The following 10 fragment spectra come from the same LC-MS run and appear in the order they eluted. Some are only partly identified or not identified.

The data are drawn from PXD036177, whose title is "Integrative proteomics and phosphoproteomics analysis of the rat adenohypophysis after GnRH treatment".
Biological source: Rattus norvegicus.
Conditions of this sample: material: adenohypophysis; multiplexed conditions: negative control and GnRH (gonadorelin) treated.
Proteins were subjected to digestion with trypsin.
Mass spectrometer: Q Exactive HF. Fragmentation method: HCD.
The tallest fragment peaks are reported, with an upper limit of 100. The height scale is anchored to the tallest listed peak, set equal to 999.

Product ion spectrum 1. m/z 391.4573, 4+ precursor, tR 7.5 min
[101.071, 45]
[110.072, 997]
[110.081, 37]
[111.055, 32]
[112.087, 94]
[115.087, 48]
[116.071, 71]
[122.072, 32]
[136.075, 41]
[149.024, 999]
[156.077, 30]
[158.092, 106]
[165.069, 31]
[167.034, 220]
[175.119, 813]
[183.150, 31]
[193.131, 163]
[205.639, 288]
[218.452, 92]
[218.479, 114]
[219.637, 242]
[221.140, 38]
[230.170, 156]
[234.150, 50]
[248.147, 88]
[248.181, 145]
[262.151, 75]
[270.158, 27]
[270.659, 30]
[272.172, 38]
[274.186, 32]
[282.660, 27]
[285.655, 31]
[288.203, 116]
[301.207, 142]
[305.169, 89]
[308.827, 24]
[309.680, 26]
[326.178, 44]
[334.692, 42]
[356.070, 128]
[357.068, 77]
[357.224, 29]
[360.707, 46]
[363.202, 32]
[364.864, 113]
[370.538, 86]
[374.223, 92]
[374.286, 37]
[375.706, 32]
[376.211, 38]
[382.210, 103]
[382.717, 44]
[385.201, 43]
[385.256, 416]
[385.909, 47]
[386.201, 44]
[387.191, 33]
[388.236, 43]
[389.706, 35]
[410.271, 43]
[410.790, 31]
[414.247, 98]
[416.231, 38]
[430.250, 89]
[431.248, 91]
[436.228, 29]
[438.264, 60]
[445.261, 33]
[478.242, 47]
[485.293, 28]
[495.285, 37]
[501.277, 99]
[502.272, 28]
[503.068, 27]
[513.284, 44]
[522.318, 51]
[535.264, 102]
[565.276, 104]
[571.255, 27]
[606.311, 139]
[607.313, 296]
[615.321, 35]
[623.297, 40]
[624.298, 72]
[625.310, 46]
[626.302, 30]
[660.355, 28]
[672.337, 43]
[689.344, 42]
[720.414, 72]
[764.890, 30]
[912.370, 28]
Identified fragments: no ion series assigned
Assignment: unassigned

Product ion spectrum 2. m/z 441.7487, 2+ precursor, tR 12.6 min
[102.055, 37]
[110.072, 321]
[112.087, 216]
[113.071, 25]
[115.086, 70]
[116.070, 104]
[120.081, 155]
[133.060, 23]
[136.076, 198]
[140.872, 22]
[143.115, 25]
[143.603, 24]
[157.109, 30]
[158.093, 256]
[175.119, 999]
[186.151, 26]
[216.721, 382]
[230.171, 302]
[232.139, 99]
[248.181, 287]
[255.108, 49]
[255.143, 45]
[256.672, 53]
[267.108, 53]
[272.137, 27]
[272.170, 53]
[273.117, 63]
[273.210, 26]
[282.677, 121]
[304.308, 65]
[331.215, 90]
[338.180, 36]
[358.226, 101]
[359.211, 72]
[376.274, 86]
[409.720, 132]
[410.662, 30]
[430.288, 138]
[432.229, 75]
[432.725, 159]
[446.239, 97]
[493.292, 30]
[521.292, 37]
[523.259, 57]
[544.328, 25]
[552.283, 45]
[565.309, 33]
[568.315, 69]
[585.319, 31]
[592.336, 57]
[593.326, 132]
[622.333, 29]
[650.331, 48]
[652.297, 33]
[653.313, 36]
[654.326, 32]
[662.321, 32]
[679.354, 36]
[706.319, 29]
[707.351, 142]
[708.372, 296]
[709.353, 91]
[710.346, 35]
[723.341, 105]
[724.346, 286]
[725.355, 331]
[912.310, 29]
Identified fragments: no ion series assigned
Assignment: unknown

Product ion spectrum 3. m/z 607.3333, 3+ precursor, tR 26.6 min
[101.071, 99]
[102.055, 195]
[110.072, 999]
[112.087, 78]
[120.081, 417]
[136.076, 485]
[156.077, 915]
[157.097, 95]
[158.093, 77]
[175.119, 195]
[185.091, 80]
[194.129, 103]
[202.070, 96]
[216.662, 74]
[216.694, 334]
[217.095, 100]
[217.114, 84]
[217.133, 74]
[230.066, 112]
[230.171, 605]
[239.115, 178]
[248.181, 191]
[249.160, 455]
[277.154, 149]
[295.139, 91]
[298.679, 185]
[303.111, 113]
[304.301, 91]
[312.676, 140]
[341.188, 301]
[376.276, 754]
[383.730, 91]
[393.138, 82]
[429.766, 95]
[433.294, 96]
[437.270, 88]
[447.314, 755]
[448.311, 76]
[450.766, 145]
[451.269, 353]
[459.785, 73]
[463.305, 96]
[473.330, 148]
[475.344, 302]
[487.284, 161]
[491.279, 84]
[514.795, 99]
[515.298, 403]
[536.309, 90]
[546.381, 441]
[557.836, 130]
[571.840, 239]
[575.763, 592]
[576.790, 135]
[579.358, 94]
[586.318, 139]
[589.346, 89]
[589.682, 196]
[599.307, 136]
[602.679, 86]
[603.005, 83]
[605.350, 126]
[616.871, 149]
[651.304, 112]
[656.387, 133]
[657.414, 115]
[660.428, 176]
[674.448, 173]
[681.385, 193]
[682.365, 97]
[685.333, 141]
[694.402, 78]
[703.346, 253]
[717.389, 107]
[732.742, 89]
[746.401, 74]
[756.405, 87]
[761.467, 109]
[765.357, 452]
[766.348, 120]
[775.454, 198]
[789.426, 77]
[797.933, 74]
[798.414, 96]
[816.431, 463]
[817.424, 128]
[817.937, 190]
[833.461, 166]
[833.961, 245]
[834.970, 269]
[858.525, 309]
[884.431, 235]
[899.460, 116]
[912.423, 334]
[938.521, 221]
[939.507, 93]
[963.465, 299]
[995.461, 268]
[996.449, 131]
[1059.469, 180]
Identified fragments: no ion series assigned
Assignment: unidentified

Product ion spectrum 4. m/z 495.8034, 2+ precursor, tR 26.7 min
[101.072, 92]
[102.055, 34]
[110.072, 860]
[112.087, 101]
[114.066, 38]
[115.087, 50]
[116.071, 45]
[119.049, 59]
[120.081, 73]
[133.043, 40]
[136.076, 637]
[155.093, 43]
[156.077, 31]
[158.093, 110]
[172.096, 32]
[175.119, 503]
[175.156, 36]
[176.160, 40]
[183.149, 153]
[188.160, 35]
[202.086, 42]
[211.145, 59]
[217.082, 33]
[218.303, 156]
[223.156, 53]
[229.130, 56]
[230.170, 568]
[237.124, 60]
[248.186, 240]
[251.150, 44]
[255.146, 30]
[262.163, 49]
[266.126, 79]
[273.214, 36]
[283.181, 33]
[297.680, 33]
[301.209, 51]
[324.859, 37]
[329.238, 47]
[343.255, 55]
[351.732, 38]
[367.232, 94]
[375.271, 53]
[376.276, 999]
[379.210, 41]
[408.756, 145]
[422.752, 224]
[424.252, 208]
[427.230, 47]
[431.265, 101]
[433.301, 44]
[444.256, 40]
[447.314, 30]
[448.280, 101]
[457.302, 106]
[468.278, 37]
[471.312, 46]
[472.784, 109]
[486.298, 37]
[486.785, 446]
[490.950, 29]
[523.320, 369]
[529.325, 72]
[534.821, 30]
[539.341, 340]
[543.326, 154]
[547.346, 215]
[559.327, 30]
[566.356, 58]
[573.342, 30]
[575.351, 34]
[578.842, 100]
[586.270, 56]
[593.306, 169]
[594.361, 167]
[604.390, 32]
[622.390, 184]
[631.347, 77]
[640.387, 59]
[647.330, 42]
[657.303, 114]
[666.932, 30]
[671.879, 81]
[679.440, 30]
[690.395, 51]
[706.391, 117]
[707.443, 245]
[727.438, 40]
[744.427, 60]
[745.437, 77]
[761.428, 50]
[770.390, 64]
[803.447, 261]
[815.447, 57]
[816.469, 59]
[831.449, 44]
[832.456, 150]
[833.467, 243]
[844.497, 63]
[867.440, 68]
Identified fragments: 230.170 cleaved tag, 175.119 y1, 547.346 b3, 543.326 y5, 158.093 y1-NH3, 448.280 b2, 112.087 immonium R-NH3, 745.437 b5, 120.081 immonium F, 529.325 b3-H2O, 816.469 b6, 229.130 y2-NH3, 301.209 b1, 690.395 y6, 427.230 y4-NH3, 727.438 b5-H2O, 444.256 y4, 273.214 a1
Assignment: (+229.16)-AFVPTAR - likely

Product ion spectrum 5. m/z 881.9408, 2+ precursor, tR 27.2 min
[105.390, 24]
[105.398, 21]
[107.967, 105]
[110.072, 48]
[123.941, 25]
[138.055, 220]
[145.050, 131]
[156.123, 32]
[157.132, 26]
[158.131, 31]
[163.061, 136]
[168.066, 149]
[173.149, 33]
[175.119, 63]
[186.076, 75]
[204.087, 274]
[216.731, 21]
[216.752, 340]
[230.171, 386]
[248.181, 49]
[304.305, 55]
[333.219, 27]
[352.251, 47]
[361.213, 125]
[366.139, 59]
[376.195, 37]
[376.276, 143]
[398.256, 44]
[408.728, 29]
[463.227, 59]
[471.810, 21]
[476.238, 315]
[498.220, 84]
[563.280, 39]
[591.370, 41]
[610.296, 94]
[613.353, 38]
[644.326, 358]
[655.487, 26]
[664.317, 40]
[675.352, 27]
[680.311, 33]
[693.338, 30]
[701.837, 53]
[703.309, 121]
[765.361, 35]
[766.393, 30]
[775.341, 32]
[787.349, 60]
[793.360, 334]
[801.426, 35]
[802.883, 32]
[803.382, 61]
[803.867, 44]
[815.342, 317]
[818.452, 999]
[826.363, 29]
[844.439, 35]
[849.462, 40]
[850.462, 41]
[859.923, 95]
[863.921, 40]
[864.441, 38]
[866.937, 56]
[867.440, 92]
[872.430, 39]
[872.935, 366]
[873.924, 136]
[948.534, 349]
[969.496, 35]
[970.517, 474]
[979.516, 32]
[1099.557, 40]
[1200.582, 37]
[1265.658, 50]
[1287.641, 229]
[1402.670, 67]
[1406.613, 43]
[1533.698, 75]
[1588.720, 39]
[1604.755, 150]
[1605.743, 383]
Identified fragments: no ion series assigned
Assignment: unidentified

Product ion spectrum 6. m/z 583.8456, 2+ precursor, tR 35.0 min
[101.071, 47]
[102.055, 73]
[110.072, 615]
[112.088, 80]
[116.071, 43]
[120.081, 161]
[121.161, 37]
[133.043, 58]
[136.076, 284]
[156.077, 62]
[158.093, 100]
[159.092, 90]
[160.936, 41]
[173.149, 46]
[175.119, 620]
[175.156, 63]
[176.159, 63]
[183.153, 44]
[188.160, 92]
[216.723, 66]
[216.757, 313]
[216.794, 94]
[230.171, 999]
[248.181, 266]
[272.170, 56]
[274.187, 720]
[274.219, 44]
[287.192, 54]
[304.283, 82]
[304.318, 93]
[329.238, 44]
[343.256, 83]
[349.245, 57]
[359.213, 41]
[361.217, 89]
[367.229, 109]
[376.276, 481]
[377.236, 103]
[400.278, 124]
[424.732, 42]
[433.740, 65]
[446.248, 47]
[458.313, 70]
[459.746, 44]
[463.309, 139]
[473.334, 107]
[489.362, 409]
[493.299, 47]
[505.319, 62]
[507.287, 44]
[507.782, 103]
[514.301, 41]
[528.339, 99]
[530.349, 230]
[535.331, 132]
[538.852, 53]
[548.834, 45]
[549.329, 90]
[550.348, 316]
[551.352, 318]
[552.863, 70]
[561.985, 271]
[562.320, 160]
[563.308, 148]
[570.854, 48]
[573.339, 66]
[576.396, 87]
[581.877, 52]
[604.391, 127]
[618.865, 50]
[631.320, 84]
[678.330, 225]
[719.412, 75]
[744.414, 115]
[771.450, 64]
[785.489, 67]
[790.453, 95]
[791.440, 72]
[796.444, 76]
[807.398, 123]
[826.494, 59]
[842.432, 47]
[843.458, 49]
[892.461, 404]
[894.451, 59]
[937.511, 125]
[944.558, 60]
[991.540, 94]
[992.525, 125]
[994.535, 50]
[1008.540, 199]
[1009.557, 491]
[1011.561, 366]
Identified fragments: no ion series assigned
Assignment: none found

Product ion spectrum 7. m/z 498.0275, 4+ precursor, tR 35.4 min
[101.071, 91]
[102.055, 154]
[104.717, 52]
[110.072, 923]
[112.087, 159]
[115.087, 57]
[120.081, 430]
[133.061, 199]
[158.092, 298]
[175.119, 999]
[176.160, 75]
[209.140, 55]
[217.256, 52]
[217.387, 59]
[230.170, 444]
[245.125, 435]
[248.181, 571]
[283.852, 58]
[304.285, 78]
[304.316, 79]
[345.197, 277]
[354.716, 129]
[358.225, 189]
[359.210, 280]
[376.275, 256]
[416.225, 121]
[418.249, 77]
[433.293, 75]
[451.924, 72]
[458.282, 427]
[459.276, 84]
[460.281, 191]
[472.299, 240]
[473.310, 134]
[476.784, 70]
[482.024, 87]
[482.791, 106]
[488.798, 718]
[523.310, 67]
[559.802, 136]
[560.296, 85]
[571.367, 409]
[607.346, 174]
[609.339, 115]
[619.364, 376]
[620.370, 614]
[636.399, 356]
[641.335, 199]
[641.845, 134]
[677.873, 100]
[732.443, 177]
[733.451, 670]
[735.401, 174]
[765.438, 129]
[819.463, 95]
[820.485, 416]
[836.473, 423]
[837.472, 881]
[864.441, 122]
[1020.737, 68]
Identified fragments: no ion series assigned
Assignment: not identified

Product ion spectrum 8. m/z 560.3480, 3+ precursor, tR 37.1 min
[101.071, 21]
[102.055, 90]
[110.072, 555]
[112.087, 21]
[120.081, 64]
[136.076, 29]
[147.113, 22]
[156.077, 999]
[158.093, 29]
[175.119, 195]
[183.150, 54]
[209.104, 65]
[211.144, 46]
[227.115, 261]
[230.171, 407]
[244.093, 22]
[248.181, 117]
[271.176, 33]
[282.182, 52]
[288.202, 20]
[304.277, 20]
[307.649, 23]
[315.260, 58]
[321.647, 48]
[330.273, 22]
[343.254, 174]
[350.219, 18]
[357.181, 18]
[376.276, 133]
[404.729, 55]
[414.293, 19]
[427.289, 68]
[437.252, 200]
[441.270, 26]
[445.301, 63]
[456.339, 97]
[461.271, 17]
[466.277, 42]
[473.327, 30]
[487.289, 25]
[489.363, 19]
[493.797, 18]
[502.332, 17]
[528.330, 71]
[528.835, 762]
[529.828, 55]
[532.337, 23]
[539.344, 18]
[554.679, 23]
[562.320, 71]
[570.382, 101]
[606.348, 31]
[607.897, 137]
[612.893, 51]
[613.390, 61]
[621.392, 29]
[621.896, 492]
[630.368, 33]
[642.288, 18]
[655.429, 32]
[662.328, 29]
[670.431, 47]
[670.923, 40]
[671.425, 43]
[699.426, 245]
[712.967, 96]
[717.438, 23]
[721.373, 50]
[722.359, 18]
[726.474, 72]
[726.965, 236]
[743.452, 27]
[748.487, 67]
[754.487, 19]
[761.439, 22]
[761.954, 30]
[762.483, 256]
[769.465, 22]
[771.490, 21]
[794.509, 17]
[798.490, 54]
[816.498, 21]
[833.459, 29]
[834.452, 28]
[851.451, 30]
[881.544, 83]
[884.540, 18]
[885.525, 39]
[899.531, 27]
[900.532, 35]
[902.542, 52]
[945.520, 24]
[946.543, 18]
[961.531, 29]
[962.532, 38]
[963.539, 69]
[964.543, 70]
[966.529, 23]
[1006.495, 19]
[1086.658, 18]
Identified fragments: no ion series assigned
Assignment: none found

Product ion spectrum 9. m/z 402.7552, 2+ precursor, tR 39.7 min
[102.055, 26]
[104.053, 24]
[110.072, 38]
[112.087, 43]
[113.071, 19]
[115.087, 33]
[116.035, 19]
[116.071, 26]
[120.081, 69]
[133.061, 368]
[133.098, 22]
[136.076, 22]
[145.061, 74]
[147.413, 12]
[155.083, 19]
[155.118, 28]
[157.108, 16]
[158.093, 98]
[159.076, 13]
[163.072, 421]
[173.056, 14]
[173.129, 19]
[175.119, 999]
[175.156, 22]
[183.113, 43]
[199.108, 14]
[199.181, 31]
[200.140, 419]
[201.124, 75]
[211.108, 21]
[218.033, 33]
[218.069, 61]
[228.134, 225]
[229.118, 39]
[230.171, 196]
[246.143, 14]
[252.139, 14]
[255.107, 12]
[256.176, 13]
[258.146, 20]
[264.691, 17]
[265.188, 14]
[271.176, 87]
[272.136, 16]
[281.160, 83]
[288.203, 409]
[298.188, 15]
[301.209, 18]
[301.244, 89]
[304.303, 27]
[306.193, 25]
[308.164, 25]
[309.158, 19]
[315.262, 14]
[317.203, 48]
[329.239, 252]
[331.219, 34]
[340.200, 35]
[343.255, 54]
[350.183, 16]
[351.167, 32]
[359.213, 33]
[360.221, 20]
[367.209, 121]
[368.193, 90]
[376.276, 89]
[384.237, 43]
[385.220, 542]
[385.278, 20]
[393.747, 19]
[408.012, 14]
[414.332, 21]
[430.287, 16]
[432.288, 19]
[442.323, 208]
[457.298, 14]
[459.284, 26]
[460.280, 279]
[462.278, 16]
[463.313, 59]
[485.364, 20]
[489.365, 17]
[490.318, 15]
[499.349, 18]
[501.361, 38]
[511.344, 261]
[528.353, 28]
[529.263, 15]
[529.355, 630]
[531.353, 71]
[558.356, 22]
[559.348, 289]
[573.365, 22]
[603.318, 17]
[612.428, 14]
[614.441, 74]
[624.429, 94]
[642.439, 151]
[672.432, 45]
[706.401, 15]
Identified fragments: no ion series assigned
Assignment: no reliable match

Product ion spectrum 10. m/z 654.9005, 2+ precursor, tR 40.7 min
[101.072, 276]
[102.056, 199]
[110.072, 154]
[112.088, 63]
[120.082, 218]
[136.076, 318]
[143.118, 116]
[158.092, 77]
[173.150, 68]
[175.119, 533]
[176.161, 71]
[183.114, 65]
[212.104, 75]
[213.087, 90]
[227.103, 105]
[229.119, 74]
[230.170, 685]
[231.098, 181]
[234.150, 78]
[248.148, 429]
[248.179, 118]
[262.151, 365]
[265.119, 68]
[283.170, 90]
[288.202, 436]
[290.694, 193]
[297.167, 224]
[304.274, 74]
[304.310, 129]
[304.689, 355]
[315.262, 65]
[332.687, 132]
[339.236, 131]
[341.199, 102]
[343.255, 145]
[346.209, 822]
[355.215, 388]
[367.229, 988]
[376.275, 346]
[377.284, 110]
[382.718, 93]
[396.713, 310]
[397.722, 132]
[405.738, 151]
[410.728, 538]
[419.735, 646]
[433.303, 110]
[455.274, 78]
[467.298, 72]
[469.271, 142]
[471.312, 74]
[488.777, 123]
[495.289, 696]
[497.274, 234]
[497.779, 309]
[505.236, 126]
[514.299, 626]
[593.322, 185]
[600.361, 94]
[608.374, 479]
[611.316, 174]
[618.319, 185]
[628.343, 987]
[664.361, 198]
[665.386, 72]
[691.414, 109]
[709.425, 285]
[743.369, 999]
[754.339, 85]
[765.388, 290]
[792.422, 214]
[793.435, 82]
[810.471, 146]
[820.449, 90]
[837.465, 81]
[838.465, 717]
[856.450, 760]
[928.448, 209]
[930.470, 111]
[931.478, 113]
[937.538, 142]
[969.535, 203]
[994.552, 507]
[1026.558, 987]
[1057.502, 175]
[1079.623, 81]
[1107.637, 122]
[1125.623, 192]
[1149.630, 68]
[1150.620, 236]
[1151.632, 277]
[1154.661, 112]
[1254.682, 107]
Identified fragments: no ion series assigned
Assignment: no confident match
A peptide near this m/z would explain some peaks: (+229.16)-HQLTEVGLLDNPELR (3+), giving 175.119 y1, 288.202 y2, 495.289 b2, 514.299 y4, 608.374 b3, 628.343 y5, 743.369 y6, 838.465 b5, 856.450 y7, 969.535 y8, 994.552 b7, 1026.558 y9, 1107.637 b8, 1125.623 y10